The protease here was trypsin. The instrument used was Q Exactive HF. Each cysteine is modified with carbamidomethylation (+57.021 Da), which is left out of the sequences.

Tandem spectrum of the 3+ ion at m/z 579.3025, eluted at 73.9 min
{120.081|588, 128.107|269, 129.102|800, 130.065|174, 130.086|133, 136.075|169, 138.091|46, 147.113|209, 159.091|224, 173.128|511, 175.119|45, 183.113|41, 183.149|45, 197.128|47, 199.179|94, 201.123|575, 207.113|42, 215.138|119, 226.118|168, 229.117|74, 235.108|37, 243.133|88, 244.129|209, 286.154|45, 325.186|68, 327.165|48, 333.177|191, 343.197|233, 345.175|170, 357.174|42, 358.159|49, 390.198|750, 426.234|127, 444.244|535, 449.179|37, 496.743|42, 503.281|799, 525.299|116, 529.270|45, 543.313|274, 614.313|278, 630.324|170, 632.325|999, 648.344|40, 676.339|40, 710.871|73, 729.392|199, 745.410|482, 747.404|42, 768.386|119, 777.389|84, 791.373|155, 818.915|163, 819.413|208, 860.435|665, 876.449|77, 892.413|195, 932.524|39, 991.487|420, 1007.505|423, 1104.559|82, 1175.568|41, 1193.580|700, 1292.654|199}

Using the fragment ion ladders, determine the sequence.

The precursor m/z of 579.3025 at charge 3+ translates to a neutral mass of 1734.886 Da.

Reading the y ions from the C-terminus, with water plus a proton (19.018) as the start:
y1 147.113: +128.095 = K
y? 333.177: +186.064 = a gap that may be W, or A + D, or E + G (this step gives no order)
y? 390.198: +57.021 = G
y? 503.281: +113.083 = L/I
y? 632.325: +129.044 = E
y? 745.410: +113.085 = L/I
y? 860.435: +115.025 = D
y? 1007.505: +147.070 = F
y? 1193.580: +186.075 = W
y? 1292.654: +99.074 = V
What is left from the last y ion to MH+: 443.24 = a gap that this step does not resolve

b ions, from the N-terminus, starting at a proton (1.007):
b2 201.123: +200.116 = a gap that may be L/I + S, or T + V (this step gives no order)
b4 444.244: +243.121 = a gap that may be D + K, or R + S (this step gives no order)
b5 543.313: +99.069 = V
b6 729.392: +186.079 = W
b8 991.487: +262.095 = a gap that may be D + F, or M + M (this step gives no order)

So far the sequence reads [200.116][243.121]VWFDLELG[186.064]K, with masses in place of the unread parts. I and L are not distinguished.

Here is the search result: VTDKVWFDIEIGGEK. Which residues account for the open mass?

200.116: VT, 200.116 by calculation
243.121: DK, 243.122 by calculation
186.064: GE, 186.064 by calculation
Calculated mass 1734.883 Da; observed 1734.886 Da.

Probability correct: 0.99
Fragment matches:
| m/z | ion |
|---|---|
| 147.113 | y1 |
| 333.177 | y3 |
| 390.198 | y4 |
| 503.281 | y5 |
| 632.325 | y6 |
| 745.410 | y7 |
| 860.435 | y8 |
| 1007.505 | y9 |
| 1193.580 | y10 |
| 1292.654 | y11 |
| 710.871 | y12(2+) |
| 768.386 | y13(2+) |
| 818.915 | y14(2+) |
| 201.123 | b2 |
| 444.244 | b4 |
| 543.313 | b5 |
| 729.392 | b6 |
| 991.487 | b8 |
| 129.102 | y1-H2O |
| 130.086 | y1-NH3 |
| 614.313 | y6-H2O |
| 1175.568 | y10-H2O |
| 183.113 | b2-H2O |
| 426.234 | b4-H2O |
| 525.299 | b5-H2O |
| 173.128 | a2 |
| 215.138 | internal IE-CO |
| 229.117 | internal DI |
| 243.133 | internal IE |
| 244.129 | internal DK |
| 286.154 | internal VW |
| 327.165 | internal TDK-H2O |
| 343.197 | internal DKV |
| 345.175 | internal TDK |
| 357.174 | internal EIGG |
| 358.159 | internal DIE |
| 449.179 | internal WFD |
| 120.081 | imm. F |
| 159.091 | imm. W |
| 819.413 | y14(2+) 13C |